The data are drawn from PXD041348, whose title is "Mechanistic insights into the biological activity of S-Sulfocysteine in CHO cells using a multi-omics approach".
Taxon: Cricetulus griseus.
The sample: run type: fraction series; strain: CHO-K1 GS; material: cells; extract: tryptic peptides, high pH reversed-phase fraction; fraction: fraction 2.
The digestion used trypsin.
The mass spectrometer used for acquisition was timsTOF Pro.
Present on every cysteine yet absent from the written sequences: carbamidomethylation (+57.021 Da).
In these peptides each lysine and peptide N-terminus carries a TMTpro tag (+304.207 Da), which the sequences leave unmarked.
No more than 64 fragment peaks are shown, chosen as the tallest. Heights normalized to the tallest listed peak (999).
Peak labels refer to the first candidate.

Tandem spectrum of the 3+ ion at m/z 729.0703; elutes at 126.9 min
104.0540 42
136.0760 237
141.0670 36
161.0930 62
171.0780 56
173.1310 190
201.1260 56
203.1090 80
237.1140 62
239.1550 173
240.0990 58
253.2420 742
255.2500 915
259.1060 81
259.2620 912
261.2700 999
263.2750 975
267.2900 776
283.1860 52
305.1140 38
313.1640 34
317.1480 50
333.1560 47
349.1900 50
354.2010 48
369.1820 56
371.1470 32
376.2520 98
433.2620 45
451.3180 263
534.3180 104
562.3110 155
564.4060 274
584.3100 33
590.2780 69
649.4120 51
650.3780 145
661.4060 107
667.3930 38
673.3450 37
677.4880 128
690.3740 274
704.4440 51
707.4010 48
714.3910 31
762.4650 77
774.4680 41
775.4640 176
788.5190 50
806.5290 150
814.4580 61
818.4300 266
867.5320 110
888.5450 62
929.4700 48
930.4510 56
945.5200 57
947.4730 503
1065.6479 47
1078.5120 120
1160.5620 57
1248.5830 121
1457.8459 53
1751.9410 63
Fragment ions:
451.3180 → y1
564.4060 → y2
677.4880 → y3
806.5290 → y4
376.2520 → b1
562.3110 → b3
690.3740 → b4
818.4300 → b5
947.4730 → b6
1078.5120 → b7
788.5190 → y4-H2O
673.3450 → b4-NH3
929.4700 → b6-H2O
930.4510 → b6-NH3
1248.5830 → b9-H2O
534.3180 → a3
104.0540 → Imm-M
Plausible peptides: {"AGEQQEMTSLELLK": "99%"}
PTMs: only the fixed ones
Precursor error: -3.0 ppm
Bond coverage: 10 of 13
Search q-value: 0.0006